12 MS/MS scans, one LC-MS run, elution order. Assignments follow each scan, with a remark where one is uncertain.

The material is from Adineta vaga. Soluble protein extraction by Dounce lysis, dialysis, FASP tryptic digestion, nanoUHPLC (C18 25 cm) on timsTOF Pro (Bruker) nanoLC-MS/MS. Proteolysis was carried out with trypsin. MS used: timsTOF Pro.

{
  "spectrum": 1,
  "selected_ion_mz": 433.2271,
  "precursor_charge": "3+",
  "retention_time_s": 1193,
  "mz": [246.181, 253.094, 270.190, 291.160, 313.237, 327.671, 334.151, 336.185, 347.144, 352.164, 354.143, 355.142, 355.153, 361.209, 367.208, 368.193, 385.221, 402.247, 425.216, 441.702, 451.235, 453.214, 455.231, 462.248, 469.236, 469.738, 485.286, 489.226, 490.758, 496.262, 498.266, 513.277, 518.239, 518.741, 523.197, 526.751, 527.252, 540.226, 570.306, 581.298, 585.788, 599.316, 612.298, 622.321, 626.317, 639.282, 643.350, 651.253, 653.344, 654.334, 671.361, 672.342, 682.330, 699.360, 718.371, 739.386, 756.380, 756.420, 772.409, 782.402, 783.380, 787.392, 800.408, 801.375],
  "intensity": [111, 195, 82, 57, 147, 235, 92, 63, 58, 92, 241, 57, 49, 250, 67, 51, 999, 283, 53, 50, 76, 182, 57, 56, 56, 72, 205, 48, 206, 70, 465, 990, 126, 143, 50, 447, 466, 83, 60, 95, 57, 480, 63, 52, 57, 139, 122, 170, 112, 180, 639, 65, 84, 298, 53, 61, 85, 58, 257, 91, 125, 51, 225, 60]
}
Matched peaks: y2 +VK = 246.181; y3 +D = 361.209; y4 +H = 498.266; y5 +T = 599.316; b2 +RL = 270.190; b3 +D = 385.221; b4 +Q = 513.277; b5 +W = 699.360; b6 +T = 800.408; b7++ +H = 469.236; b8++ +D = 526.751; y5-H2O = 581.298; y5-H2O++ = 291.160; b3-H2O = 367.208; b3-NH3 = 368.193; b5-NH3 = 682.330; b6-H2O = 782.402; b6-NH3 = 783.380; b8-NH3++ = 518.239; a4 = 485.286; a5 = 671.361; a6 = 772.409; int. HD = 253.094; int. HDV = 352.164; int. THD = 354.143; b8-NH3++ isotope = 518.741; b8++ isotope = 527.252
ID: RLDQWTHDVK
Assignment confidence: 75%
Other contenders: none in contention

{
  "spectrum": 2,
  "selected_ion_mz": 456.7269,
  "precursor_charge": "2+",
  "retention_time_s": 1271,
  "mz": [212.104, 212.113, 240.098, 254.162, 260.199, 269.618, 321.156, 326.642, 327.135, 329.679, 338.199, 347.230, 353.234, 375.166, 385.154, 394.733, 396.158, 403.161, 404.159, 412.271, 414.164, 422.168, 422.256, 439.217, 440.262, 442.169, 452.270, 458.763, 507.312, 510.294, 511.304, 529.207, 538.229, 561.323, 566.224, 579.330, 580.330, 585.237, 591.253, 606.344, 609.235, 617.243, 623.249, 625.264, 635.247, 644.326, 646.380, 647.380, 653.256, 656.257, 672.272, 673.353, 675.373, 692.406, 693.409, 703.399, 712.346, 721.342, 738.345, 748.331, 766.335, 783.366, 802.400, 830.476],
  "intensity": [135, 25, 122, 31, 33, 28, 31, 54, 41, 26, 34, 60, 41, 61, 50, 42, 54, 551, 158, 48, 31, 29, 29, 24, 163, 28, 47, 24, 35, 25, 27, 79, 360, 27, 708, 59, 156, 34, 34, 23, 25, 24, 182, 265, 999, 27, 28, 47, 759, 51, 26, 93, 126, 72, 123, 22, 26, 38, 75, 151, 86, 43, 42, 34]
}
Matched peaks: y2 +IK = 260.199; y3 +S = 347.230; y4 +Y = 510.294; y5 +Y = 673.353; b2 +QE[-18.0106] = 240.098; b3 +Y = 403.161; b4 +Y = 566.224; b5 +S = 653.256; b6 +I = 766.335; b3-H2O = 385.154; b5-H2O = 635.247; b6-H2O = 748.331; a2 = 212.104; a3 = 375.166; a4 = 538.229; a5 = 625.264; a6 = 738.345; int. YY = 327.135; int. YYS-H2O = 396.158; int. YYS = 414.164
ID: QE[-18.0106]YYSIK
Assignment confidence: 60%
Other contenders: none in contention

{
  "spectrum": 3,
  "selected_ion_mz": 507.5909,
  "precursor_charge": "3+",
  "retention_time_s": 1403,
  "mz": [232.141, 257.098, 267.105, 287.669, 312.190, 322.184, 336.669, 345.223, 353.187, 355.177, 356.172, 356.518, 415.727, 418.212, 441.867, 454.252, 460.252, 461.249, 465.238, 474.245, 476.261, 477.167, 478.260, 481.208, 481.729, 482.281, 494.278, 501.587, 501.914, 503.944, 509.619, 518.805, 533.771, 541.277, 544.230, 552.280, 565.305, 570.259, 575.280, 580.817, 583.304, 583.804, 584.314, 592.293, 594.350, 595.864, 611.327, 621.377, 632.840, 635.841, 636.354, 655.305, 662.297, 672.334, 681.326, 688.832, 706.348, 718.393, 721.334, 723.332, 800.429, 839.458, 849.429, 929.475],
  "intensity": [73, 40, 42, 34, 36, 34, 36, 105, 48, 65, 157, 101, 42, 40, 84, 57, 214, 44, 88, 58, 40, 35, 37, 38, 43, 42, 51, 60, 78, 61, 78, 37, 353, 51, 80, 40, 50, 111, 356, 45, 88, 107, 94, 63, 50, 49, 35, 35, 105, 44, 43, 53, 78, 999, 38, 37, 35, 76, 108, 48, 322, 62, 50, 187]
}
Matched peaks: y2 +GR = 232.141; y3 +L = 345.223; y4 +D = 460.252; y5 +D = 575.280; y6 +P = 672.334; y6++ = 336.669; y7 +K = 800.429; y8 +E = 929.475; y8++ = 465.238; y9++ +H = 533.771; y10++ +V = 583.304; y11++ +V = 632.840; b2 +C[+39.9949]L = 257.098; b5 +VVH = 592.293; b6 +E = 721.334; b7 +K = 849.429; y6-NH3 = 655.305; prec-H2O+++ = 501.587; prec-NH3+++ = 501.914; int. VHEK = 494.278; y10++ isotope = 583.804
ID: C[+39.9949]LVVHEKPDDLGR
Assignment confidence: 75%
Other contenders: none in contention

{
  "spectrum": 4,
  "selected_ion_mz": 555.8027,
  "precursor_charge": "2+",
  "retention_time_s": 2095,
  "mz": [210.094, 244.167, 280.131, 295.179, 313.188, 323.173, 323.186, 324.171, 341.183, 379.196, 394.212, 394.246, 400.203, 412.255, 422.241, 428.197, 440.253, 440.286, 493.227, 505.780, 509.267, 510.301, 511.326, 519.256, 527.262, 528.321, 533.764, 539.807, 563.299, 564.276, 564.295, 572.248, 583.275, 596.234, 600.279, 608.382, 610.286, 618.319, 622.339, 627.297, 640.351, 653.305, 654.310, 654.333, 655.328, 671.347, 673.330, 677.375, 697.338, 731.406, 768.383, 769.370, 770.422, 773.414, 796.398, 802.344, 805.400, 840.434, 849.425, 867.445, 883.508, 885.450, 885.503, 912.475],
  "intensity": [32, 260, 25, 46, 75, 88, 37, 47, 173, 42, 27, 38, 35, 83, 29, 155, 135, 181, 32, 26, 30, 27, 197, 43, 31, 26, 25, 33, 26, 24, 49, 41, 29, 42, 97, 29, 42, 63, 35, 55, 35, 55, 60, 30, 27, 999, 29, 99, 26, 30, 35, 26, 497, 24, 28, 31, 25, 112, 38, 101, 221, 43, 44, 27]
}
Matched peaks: y2 +PK = 244.167; y4 +PV = 440.286; y5 +A = 511.326; y6 +C[+57.0215] = 671.347; y7 +V = 770.422; y8 +L = 883.508; b4 = 341.183; b5 +V = 440.253; b6 +C[+57.0215] = 600.279; b8 +AP = 768.383; b9 +V = 867.445; y6-NH3 = 654.333; b4-H2O = 323.173; b5-H2O = 422.241; b7-H2O = 653.305; b9-H2O = 849.425; a4 = 313.188; a5 = 412.255; int. VC[+57.0215]AP = 428.197
ID: GT[-18.0106]SLVC[+57.0215]APVPK
Assignment confidence: 70%
Other contenders: GTS[-18.0106]LVC[+57.0215]APVPK, probability 20%
These differ only in where the modification sits.

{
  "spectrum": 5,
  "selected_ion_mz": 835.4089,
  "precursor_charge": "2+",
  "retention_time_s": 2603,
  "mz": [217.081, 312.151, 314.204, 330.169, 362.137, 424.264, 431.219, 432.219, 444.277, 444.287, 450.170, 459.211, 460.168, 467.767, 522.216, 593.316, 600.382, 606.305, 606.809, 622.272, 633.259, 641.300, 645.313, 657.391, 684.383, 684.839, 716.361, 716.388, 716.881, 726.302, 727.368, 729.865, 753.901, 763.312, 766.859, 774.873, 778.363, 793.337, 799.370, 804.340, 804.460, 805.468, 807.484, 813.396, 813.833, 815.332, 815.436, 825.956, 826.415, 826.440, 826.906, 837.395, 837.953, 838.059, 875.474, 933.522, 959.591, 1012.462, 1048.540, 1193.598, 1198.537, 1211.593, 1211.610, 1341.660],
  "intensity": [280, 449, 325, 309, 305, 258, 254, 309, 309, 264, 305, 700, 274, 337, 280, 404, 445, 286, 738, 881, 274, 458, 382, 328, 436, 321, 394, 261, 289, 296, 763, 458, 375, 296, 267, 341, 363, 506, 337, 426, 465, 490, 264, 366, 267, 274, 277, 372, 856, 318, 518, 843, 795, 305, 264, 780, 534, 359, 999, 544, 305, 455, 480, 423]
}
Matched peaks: y5 = 600.382; y7 +FG = 804.460; y8 +E = 933.522; y9 +D = 1048.540; y10 +Y = 1211.610; y10++ = 606.305; y12++ +IE = 727.368; b2 +TD = 217.081; b3 +I = 330.169; b4 +E = 459.211; b5 +Y = 622.272; y10-H2O = 1193.598; b3-H2O = 312.151; prec-H2O++ = 826.415; prec-NH3++ = 826.906; int. GR[+14.0157]PV = 424.264
ID: TDIEYDEFGR[+14.0157]PVSK
Assignment confidence: 45%
Other contenders: TDIEYDEFGRPVSK[+14.0157], probability 15%
These differ only in where the modification sits.

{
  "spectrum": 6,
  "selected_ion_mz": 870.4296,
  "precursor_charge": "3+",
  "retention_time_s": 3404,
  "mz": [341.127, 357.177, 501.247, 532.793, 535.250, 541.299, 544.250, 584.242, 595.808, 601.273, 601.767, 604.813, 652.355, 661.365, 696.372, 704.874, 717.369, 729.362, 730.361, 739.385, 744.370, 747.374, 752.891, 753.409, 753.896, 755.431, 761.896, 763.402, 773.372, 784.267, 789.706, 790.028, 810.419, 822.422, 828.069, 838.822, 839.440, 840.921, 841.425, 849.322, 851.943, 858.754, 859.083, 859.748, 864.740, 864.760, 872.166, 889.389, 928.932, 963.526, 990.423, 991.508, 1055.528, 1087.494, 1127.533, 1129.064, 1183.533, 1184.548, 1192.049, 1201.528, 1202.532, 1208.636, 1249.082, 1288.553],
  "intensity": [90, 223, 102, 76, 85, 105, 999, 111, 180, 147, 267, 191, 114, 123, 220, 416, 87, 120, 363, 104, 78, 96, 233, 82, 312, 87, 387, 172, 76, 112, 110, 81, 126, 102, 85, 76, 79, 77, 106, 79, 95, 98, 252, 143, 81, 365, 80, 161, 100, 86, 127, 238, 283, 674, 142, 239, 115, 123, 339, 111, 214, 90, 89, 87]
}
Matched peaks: no assignments
ID: unassigned

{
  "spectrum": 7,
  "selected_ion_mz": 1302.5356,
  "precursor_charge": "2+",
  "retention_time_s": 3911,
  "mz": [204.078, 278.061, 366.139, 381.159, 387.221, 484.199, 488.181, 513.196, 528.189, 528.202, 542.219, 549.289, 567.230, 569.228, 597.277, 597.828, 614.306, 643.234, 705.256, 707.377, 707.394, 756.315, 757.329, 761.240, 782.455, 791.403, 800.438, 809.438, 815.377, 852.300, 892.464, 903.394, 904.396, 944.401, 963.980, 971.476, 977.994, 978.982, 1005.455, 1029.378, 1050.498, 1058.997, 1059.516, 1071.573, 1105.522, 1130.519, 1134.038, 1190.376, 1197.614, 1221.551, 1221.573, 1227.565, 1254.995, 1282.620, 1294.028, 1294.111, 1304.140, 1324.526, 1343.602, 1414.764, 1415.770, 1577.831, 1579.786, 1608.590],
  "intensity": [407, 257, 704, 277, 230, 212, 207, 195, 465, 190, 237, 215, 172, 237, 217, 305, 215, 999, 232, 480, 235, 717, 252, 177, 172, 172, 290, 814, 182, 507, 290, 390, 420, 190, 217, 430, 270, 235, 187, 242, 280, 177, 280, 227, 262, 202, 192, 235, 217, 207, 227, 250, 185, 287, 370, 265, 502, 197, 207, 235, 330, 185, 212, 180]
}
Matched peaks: y4 = 549.289; b5 = 643.234; b6 +I = 756.315; b7 +F = 903.394; b11 = 1227.565; y6-NH3 = 852.300; b7 isotope = 904.396
ID: HDC[+57.0215]VMIFGPAVDDGYGC[+57.0215]C[+57.0215]YNPR isolated at M+1
Assignment confidence: 50%
Other contenders: none in contention

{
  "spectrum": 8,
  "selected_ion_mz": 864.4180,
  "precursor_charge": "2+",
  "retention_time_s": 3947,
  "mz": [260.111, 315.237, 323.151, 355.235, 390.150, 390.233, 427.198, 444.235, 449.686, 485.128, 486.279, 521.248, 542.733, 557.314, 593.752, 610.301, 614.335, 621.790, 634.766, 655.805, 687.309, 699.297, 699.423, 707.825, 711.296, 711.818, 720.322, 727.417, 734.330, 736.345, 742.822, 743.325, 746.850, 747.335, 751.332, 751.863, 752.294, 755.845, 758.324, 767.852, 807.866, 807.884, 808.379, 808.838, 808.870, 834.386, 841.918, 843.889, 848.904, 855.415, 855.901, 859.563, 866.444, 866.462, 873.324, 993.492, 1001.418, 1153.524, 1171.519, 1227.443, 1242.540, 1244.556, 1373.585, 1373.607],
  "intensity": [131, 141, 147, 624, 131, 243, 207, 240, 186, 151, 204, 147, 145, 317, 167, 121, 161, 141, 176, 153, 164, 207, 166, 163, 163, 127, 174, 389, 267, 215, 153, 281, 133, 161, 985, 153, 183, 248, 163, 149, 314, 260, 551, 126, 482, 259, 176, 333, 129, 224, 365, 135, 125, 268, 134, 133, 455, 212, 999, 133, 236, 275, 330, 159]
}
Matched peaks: y4 = 390.233; y6 +C[+57.0215]W = 736.345; y8 +QD[+21.9819] = 1001.418; y10 +GI = 1171.519; y11 +A = 1242.540; y11++ = 621.790; y12 +M = 1373.585; y12++ = 687.309; y13++ +Q = 751.332; y14++ +L = 807.866; b3 +LLQ = 355.235; b4 +M = 486.279; b5 +A = 557.314; b6 +G = 614.335; b7 +I = 727.417; y10-H2O = 1153.524; y13-NH3++ = 742.822; a7 = 699.423; prec-H2O++ = 855.415; prec-NH3++ = 855.901
ID: LLQMAGIQDC[+57.0215]WTAAK with a sodium ion in place of a proton (+21.982 Da) (unlocalised)
Assignment confidence: 90%
Other contenders: none in contention

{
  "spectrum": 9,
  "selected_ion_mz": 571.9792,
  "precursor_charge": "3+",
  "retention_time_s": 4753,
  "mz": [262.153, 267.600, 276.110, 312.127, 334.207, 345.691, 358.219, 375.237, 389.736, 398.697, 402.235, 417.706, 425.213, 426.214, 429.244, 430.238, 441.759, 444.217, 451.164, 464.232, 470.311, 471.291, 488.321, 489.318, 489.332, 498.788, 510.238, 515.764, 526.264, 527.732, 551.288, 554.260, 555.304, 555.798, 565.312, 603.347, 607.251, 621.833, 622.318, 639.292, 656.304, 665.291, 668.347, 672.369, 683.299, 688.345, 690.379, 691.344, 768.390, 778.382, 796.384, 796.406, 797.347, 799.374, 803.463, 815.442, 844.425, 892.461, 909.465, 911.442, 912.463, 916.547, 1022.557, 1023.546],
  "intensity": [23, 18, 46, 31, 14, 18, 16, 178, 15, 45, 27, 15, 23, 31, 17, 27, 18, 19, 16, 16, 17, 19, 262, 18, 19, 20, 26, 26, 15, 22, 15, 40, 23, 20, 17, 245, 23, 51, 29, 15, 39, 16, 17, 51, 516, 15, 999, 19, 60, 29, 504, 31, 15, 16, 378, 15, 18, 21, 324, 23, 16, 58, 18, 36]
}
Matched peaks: y2 +SR = 262.153; y3 +I = 375.237; y4 +L = 488.321; y5 +D = 603.347; y6 +S = 690.379; y6++ = 345.691; y7 +I = 803.463; y7++ = 402.235; y8 +L = 916.547; b3 +SSH = 312.127; b4 +L = 425.213; b5 +E = 554.260; b6 +E = 683.299; b7 +I = 796.384; b7++ = 398.697; b8 +L = 909.465; b9 +I = 1022.557; b10++ +S = 555.304; y4-H2O = 470.311; y4-NH3 = 471.291; y6-H2O = 672.369; b6-H2O = 665.291; b7-H2O = 778.382; a5 = 526.264; a7 = 768.390; prec-H2O+++ = 565.312
ID: SSHLEEILISDLISR isolated at M+2
Assignment confidence: 99%
Other contenders: none in contention
Modified residues: none | Calculated mass: 1710.9152 Da | Bonds covered: 11 of 14

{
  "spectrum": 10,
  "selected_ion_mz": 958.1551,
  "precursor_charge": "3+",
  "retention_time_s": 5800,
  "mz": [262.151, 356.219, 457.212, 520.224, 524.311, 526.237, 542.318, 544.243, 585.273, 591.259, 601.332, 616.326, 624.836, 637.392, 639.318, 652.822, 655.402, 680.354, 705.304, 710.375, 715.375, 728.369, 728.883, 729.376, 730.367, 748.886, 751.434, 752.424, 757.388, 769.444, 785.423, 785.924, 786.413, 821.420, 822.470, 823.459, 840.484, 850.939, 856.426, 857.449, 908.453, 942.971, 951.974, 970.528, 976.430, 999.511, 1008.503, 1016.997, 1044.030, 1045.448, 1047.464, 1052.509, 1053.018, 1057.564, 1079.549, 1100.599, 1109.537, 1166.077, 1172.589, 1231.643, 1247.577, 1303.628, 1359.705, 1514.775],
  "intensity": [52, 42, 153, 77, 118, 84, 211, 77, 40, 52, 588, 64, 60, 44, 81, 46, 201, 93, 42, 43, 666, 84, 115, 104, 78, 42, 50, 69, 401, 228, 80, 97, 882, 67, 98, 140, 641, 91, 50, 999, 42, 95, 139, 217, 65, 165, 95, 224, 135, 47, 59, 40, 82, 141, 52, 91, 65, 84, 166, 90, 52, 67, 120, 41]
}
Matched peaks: no assignments
ID: no reliable match

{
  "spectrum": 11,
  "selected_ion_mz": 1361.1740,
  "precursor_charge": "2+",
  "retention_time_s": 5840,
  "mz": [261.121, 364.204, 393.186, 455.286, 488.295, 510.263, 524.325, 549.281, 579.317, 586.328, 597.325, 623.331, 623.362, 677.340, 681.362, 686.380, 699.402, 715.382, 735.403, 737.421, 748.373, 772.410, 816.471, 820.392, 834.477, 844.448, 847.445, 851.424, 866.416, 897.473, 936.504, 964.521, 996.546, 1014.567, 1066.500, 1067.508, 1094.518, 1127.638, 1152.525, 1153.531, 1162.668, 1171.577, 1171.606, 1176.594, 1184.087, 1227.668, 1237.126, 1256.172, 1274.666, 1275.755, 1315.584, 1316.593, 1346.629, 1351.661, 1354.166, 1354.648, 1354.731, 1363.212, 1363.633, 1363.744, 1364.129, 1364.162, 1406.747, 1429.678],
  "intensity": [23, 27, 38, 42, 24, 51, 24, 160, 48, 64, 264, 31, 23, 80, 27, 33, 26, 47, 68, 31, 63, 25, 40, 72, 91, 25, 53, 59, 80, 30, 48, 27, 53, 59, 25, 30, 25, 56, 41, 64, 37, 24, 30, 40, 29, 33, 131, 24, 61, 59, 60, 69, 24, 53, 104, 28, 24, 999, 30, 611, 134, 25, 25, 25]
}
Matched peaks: y4 = 549.281; y5 +Q = 677.340; y6 +A = 748.373; y10 = 1152.525; y11 +Y = 1315.584; b6 = 735.403; b7 +V = 834.477; b7-H2O = 816.471; b11-H2O = 1274.666; prec-H2O++ = 1351.661; y10 isotope = 1153.531; y11 isotope = 1316.593
ID: TFPYLLVEESIIYSDTTAQWSTR isolated at M+1
Assignment confidence: 85%
Other contenders: none in contention
Modified residues: none | Calculated mass: 2719.3381 Da | Bonds covered: 7 of 22

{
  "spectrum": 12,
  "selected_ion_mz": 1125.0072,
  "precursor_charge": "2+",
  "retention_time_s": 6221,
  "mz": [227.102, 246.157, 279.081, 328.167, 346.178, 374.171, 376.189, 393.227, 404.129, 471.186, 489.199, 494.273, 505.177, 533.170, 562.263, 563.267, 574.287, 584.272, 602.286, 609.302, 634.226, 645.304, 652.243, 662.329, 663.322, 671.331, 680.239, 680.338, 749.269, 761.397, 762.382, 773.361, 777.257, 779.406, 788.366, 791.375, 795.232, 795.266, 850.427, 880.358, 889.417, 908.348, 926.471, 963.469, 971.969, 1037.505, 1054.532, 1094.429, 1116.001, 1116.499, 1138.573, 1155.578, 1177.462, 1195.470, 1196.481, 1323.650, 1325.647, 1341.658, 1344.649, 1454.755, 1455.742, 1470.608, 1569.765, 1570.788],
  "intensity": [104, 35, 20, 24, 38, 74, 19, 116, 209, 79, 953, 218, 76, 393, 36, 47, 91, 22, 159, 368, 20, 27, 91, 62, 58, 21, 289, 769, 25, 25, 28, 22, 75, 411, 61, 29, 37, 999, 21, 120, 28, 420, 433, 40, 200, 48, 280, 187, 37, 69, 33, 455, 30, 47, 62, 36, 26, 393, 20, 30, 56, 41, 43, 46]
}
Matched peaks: y2 +AR = 246.157; y3 +F = 393.227; y4 +T = 494.273; y5 +D = 609.302; y6 +A = 680.338; y7 +V = 779.406; y8 +F = 926.471; y9 +Q = 1054.532; y10 +T = 1155.578; y11 +W = 1341.658; y11++ = 671.331; y12 +I = 1454.755; y13 +D = 1569.765; y16++ +PEF = 971.969; b3 +C[+39.9949]YP = 404.129; b4 +E = 533.170; b5 +F = 680.239; b6 +D = 795.266; b7 +I = 908.348; b8 +W = 1094.429; b9 +T = 1195.470; b11 +QF = 1470.608; y6-H2O = 662.329; y7-H2O = 761.397; y7-NH3 = 762.382; y9-NH3 = 1037.505; y11-H2O = 1323.650; y16-NH3++ = 963.469; b6-H2O = 777.257; b9-H2O = 1177.462; a2 = 279.081; a4 = 505.177; a5 = 652.243; a7 = 880.358; prec-H2O++ = 1116.001; prec-NH3++ = 1116.499; int. PE = 227.102; int. PEF = 374.171; int. FDI = 376.189; int. PEFD = 489.199; int. FDIW = 562.263; int. PEFDI = 602.286; int. PEFDIW = 788.366; b9 isotope = 1196.481
ID: C[+39.9949]YPEFDIWTQFVADTFAR
Assignment confidence: 75%
Other contenders: none in contention